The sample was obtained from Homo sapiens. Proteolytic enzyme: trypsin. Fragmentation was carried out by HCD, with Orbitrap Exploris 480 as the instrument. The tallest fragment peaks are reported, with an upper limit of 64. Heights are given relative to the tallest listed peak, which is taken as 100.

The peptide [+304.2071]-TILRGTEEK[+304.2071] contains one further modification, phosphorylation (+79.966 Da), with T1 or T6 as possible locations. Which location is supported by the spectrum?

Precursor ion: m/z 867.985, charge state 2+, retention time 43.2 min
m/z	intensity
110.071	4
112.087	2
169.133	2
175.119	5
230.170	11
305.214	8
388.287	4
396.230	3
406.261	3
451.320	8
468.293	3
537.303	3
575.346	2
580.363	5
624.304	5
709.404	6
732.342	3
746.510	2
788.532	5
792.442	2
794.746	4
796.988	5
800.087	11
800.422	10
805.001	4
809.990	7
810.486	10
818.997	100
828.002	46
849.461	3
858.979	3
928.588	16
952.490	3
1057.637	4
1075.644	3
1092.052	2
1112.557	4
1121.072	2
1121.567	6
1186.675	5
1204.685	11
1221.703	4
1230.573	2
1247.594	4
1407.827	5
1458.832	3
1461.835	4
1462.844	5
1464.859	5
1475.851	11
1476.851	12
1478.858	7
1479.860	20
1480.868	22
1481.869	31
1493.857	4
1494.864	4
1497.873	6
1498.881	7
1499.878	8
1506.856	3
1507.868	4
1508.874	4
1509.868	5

T6, not T1, is consistent with b1 at 406.261 and b4 at 788.532. The modification is located at T6, i.e. [+304.2071]-TILRGT[+79.9663]EEK[+304.2071].

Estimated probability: 99%
Ions assigned: 451.320 y1 | 580.363 y2 | 709.404 y3 | 406.261 b1 | 788.532 b4 | 792.442 y4-H3PO4 | 849.461 y5-H3PO4 | 928.588 b6-H3PO4 | 1057.637 b7-H3PO4 | 1186.675 b8-H3PO4 | 818.997 prec-H3PO4^2 | 858.979 prec-H2O^2 | 112.087 imm(R-NH3) | 305.214 cleaved tag